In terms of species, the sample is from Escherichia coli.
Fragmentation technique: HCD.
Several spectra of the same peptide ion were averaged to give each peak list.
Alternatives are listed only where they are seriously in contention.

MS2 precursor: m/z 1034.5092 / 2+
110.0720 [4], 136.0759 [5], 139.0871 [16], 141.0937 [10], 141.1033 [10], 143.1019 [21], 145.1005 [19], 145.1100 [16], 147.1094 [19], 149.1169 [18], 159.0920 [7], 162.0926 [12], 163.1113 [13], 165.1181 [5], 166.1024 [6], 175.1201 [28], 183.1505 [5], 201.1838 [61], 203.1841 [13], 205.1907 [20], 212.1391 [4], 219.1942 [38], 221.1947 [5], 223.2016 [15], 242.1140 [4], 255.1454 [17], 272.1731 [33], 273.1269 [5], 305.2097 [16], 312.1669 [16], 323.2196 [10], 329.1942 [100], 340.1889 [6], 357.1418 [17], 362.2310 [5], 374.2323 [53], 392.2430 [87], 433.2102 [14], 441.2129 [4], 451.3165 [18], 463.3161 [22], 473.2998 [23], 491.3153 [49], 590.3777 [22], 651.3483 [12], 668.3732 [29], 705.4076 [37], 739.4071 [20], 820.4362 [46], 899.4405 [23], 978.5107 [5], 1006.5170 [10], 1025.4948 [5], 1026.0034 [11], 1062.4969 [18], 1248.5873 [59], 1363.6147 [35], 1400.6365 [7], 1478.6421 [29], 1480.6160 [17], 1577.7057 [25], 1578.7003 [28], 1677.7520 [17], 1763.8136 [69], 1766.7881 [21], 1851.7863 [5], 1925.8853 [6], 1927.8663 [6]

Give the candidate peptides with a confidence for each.
(itraq8)-SVVDDWYC(cam)APLEGPR
Probability correct: 99%
Alternative assignments: -

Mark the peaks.
y(1): 175.1201
y(2): 272.1731
y(3): 329.1942
y(6): 668.3732
y(7): 739.4071
y(8): 899.4405
y(9): 1062.4969
y(10): 1248.5873
y(11): 1363.6147
y(12): 1478.6421
y(13): 1577.7057
b(1): 392.2430
b(2): 491.3153
b(3): 590.3777
b(4): 705.4076
b(5): 820.4362
b(6): 1006.5170
b(9): 1400.6365
y(2)-NH3: 255.1454
y(3)-NH3: 312.1669
y(4)-NH3: 441.2129
y(6)-NH3: 651.3483
b(2)-H2O: 473.2998
a(2): 463.3161
a(6): 978.5107
p-H2O 2+: 1025.4948
p-NH3 2+: 1026.0034
PLE internal: 340.1889
immonium Y: 136.0759
immonium W: 159.0920
tag ion: 305.2097
y(13) isotope: 1578.7003

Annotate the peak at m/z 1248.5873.
It is y(10) at m/z 1248.5873: the last 10 residues (WYCAPLEGPR), charge 1+.

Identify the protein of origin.
Dihydrofolate synthase/folylpolyglutamate synthase (folC, P08192), residues 347 to 361.